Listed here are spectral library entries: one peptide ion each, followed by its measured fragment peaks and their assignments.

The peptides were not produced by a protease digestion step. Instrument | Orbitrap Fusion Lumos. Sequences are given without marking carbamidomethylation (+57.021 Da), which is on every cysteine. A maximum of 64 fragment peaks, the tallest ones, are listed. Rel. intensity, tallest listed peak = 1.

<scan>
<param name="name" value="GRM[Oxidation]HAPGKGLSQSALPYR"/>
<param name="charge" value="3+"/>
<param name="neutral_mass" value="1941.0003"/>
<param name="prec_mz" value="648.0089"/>
<data>
<pt moz="129.102" y="0.033"/>
<pt moz="149.062" y="0.013"/>
<pt moz="175.118" y="0.012" label="y1"/>
<pt moz="226.154" y="0.013"/>
<pt moz="245.127" y="0.015"/>
<pt moz="283.176" y="0.022" label="internal PGK"/>
<pt moz="285.133" y="0.013" label="b5²⁺"/>
<pt moz="373.221" y="0.029"/>
<pt moz="404.249" y="0.033"/>
<pt moz="418.206" y="0.013" label="y3-NH3"/>
<pt moz="435.234" y="0.051" label="y3"/>
<pt moz="444.258" y="0.053"/>
<pt moz="465.775" y="0.011"/>
<pt moz="477.268" y="0.010"/>
<pt moz="497.271" y="0.021"/>
<pt moz="498.223" y="0.017" label="b4"/>
<pt moz="501.300" y="0.015"/>
<pt moz="505.259" y="0.049" label="b5-CH4SO"/>
<pt moz="515.332" y="0.011"/>
<pt moz="543.327" y="0.105"/>
<pt moz="548.317" y="0.024" label="y4"/>
<pt moz="569.259" y="0.084" label="b5"/>
<pt moz="618.815" y="0.014" label="b12²⁺"/>
<pt moz="619.358" y="0.042" label="y5"/>
<pt moz="620.669" y="0.010"/>
<pt moz="659.338" y="0.014" label="b7-CH4SO"/>
<pt moz="706.387" y="0.091" label="y6"/>
<pt moz="745.083" y="0.011"/>
<pt moz="787.427" y="0.028" label="b8-CH4SO"/>
<pt moz="798.432" y="0.010"/>
<pt moz="834.444" y="0.076" label="y7"/>
<pt moz="844.447" y="0.021" label="b9-CH4SO"/>
<pt moz="851.426" y="0.051" label="b8"/>
<pt moz="908.446" y="0.039" label="b9"/>
<pt moz="921.476" y="0.179" label="y8"/>
<pt moz="940.524" y="0.011"/>
<pt moz="957.530" y="0.029" label="b10-CH4SO"/>
<pt moz="1021.532" y="0.085" label="b10"/>
<pt moz="1034.563" y="0.019" label="y9"/>
<pt moz="1091.580" y="0.133" label="y10"/>
<pt moz="1108.562" y="0.036" label="b11"/>
<pt moz="1172.626" y="0.016" label="b12-CH4SO"/>
<pt moz="1373.758" y="0.108" label="y13"/>
<pt moz="1444.786" y="0.025" label="y14"/>
<pt moz="1507.772" y="0.040" label="b15"/>
<pt moz="1860.988" y="0.104"/>
<pt moz="1877.999" y="0.599"/>
<pt moz="1923.985" y="0.048"/>
<pt moz="1924.988" y="0.163"/>
<pt moz="1942.005" y="1.000" label="parent"/>
</data>
</scan>
Estimated probability: 99%